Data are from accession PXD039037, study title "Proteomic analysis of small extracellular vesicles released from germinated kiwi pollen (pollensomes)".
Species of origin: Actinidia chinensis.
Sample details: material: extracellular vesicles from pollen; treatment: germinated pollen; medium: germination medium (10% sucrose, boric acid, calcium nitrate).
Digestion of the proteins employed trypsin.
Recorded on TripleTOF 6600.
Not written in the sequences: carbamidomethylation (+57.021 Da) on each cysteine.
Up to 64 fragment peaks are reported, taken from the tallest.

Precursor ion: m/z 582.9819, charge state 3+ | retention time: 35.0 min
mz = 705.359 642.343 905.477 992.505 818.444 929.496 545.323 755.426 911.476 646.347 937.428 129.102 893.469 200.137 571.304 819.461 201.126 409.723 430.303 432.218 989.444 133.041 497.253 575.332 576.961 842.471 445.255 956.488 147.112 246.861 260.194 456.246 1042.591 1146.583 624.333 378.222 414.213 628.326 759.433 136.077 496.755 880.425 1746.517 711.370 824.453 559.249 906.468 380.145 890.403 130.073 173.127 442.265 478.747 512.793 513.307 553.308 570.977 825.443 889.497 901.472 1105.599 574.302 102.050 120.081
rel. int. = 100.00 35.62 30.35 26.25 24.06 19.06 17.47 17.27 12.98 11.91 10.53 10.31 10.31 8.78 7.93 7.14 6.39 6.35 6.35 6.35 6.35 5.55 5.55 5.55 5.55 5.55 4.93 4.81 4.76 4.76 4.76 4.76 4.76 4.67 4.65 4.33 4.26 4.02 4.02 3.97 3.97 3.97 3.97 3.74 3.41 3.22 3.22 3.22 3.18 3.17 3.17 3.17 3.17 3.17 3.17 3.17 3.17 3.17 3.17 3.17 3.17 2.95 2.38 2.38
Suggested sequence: AKIEAELSSICDGILK (0.99)
Backbone bonds with an ion: 12 of 15 | Neutral mass: 1745.924 Da | Residues whose order the peaks leave open: A1-K2, I3-E4, G13-I14
Peak annotations: 129.102 = y1-H2O+, 147.112 = y1+, 200.137 = b2+, 260.194 = y2+, 378.222 = b7++, 409.723 = y7++, 430.303 = y4+, 442.265 = b4+, 456.246 = b9-H2O++, 496.755 = y9++, 512.793 = b10-H2O++, 513.307 = b5+, 545.323 = y5+, 553.308 = y10++, 624.333 = b6-H2O+, 642.343 = b6+, 705.359 = y6+, 755.426 = b7+, 818.444 = y7+, 824.453 = b8-H2O+, 825.443 = b8-NH3+, 842.471 = b8+, 905.477 = y8+, 911.476 = b9-H2O+, 929.496 = b9+, 992.505 = y9+, 1042.591 = b10+, 1105.599 = y10+
Likely interfering peptide: SYELPDGQVITIGAER (3+), giving 380.145 = b3+, 432.218 = y4+, 646.347 = y6+, 759.433 = y7+